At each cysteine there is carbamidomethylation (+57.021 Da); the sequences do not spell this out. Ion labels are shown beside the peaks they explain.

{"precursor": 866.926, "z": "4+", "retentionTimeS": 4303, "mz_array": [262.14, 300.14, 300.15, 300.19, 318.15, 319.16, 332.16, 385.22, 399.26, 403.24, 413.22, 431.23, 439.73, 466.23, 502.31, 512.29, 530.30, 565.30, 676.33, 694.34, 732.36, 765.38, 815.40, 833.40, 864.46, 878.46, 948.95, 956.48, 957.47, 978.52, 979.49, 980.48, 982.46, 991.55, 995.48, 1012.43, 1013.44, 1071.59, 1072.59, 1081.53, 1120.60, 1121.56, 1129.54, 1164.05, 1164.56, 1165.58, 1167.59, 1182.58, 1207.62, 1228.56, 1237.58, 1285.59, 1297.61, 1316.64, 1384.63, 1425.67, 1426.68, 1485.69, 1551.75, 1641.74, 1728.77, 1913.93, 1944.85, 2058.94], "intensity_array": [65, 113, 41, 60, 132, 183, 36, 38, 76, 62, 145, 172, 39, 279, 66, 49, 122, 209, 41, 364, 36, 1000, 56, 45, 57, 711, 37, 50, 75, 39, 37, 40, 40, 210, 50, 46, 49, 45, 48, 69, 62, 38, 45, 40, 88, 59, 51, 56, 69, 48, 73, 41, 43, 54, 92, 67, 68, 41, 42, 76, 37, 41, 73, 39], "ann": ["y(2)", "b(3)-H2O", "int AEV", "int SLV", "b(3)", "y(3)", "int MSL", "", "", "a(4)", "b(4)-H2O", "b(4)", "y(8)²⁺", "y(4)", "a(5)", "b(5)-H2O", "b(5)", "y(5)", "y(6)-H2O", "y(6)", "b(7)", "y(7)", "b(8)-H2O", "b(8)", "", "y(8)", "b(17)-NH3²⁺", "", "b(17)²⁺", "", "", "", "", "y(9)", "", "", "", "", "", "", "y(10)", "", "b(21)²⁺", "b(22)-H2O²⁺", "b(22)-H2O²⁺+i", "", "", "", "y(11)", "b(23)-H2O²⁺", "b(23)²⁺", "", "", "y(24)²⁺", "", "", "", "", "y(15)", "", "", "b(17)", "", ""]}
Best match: VMSLVN[Deamidated]STPEFTEQHLVTN[Deamidated]GASELLAEVFGDK
Reliability: 0.95
Chemical formula: C152H238N36O54S
Backbone bonds with an ion: 16 of 31
Source protein: Putative translation initiation inhibitor (Endoribonuclease), YjgF-family (H16_A2660, Q0K8D1)
Residues: 92-123
Organism: Cupriavidus necator
Precursor neutral mass: 3463.675 Da

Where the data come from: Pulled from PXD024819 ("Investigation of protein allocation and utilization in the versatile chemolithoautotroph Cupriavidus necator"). Sampled organism(s): Cupriavidus necator H16. The sample: strain: H16 (DSM 428); genome: GCA_000009285.2; material: whole cells; setting: chemostat steady state; medium: minimal medium, ammonium limitation (fructose carbon source); dilution rate: 0.20 per hour. Digestion was done with trypsin. Instrument: Q Exactive HF; fragmentation: HCD.